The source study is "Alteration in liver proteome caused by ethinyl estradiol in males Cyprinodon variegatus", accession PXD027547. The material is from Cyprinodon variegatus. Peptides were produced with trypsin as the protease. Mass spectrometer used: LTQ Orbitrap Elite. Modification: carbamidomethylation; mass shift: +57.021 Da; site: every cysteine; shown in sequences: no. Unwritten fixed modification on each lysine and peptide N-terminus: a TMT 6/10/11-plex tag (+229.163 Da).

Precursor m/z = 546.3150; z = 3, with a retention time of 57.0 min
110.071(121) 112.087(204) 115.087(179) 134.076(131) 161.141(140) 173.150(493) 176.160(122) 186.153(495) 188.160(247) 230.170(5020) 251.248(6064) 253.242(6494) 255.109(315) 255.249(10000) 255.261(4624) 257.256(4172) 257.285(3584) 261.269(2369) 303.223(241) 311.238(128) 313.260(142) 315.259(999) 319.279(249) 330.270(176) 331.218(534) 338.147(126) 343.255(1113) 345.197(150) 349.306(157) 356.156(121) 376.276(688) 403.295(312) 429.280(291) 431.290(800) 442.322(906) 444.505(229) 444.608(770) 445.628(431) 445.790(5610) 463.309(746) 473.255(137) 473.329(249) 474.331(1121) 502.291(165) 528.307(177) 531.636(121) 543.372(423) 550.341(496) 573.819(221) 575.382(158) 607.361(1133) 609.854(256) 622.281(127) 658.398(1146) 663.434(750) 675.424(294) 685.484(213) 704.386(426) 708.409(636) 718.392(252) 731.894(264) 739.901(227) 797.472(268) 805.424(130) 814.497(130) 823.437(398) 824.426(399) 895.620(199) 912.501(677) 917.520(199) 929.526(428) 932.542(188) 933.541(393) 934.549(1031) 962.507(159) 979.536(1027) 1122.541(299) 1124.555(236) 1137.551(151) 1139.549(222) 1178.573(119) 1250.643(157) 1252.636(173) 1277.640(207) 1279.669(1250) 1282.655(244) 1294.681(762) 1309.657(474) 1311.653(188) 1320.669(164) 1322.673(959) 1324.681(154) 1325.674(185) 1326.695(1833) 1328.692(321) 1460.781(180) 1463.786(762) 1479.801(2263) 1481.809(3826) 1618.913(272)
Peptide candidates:
* IVTDRDTGSSK [90%]
Mods: only the fixed ones; Elemental formula: C63[13C]8H123N17[15N]2O24; Precursor mass error: +2.1 ppm; Share of listed intensity explained: 19%; Backbone bonds with an ion: 10 of 10; Protein: Nucleolin (A0A3Q2CX89)
Assignments:
ion	m/z
y1	376.276
y2	463.309
y3	550.341
y4	607.361
y5	708.409
y6	823.437
y7	979.536
y10	1294.681
b1	343.255
b2	442.322
b3	543.372
b4	658.398
b5	814.497
b6	929.526
y6-H2O	805.424
y7-NH3	962.507
b5-NH3	797.472
b6-NH3	912.501
a1	315.259
Imm-R-NH3	112.087
intact tag	230.170